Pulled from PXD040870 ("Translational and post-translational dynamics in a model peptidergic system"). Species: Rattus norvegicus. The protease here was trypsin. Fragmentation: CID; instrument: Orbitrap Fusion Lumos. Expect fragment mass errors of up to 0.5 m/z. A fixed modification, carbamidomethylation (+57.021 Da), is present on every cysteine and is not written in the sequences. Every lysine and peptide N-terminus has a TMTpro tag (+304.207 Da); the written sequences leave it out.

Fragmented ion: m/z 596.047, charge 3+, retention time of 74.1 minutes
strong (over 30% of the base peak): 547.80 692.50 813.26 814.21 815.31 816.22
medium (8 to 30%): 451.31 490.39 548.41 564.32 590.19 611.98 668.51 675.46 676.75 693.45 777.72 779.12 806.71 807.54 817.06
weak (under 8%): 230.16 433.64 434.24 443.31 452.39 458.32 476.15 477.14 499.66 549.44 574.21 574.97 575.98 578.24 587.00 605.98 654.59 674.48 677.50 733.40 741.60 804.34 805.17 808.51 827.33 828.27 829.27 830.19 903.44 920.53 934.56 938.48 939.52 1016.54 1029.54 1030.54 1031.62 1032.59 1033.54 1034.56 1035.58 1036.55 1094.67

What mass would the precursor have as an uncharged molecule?
The value is 1785.119 Da, the product of (m/z − 1.00728) and 3.

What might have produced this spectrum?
{"EKLDQLK": "very strong, 99%"}

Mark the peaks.
451.31: y1; 564.32: y2; 692.50: y3; 807.54: y4; 920.53: y5; 676.75: y6++; 490.39: b3++; 1094.67: b4; 547.80: b4++; 611.98: b5++; 668.51: b6++; 674.48: y3-H2O; 675.46: y3-NH3; 590.19: p-H2O+++; 452.39: y1 isotope; 693.45: y3 isotope; 808.51: y4 isotope

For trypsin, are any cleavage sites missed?
Cleavage did not occur after K2; the total is 1.

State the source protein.
Leucine--tRNA ligase, cytoplasmic (Lars1, Q5PPJ6), residues 655 to 661.

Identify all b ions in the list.
b3, b4, b5 and b6.

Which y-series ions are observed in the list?
y1, y2, y3, y4, y5 and y6.